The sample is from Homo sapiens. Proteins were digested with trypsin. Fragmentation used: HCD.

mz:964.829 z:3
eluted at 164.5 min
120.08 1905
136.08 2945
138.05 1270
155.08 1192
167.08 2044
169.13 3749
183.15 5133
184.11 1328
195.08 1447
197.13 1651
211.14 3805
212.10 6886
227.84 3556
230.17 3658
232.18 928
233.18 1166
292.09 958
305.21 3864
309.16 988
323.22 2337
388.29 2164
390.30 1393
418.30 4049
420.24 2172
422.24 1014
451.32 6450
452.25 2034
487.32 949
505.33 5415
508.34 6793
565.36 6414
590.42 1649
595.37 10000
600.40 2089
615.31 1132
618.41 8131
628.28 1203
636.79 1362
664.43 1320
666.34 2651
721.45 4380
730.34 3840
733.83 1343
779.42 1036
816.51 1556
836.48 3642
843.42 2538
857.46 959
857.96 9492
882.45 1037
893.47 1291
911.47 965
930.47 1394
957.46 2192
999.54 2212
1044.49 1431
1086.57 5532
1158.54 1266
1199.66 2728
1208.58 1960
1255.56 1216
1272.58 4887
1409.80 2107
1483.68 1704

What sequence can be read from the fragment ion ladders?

Precursor m/z = 964.829, charge = 3+, neutral mass = 2891.465 Da.

The y-ion series, read from the C-terminus, with a start of 19.018 (water plus a proton):
y1 451.32: +432.30 = K(+304.21)
y2 565.36: +114.04 = N
y3 664.43: +99.07 = V
y4 721.45: +57.02 = G
y5 836.48: +115.03 = D
y6 999.54: +163.06 = Y
y7 1086.57: +87.03 = S
y8 1199.66: +113.09 = L/I
y10 1409.80: +210.14 = a gap that may be L/I + P (this step gives no order)
From the final y ion to the full peptide (MH+): 1482.67 = residues left unassigned

b ions, from the N-terminus, starting at a proton (1.007):
b1 452.25: +451.24 = M(+15.99) with the terminal +304.21
b2 615.31: +163.06 = Y
b3 730.34: +115.03 = D
b4 843.42: +113.08 = L/I
b5 957.46: +114.04 = N
b6 1044.49: +87.03 = S
b7 1158.54: +114.05 = N
b8 1272.58: +114.04 = N
b10 1483.68: +211.10 = a gap that may be N + P (this step gives no order)

So far the sequence reads [TMTpro]-M[Oxidation]YDLNSNN{211.10}{210.14}LSYDGVNK[TMTpro], with masses in place of the unread parts. L = Leu or Ile.

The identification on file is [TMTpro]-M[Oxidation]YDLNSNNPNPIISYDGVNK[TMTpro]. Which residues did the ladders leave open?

211.10: PN, 211.096 by calculation
210.14: PI, 210.137 by calculation
Whole peptide: calculated 2891.462 Da, measured 2891.465.

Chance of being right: 99%
Fragment annotation: 451.32 is y1+; 565.36 is y2+; 664.43 is y3+; 721.45 is y4+; 836.48 is y5+; 999.54 is y6+; 1086.57 is y7+; 1199.66 is y8+; 1409.80 is y10+; 452.25 is b1+; 615.31 is b2+; 730.34 is b3+; 843.42 is b4+; 957.46 is b5+; 1044.49 is b6+; 1158.54 is b7+; 1272.58 is b8+; 1483.68 is b10+; 666.34 is b3-CH4SO+; 779.42 is b4-CH4SO+; 893.47 is b5-CH4SO+; 1208.58 is b8-CH4SO+; 1255.56 is b8-NH3+; 309.16 is internal PNP; 422.24 is internal PNPI; 136.08 is imm Y; 305.21 is tag ion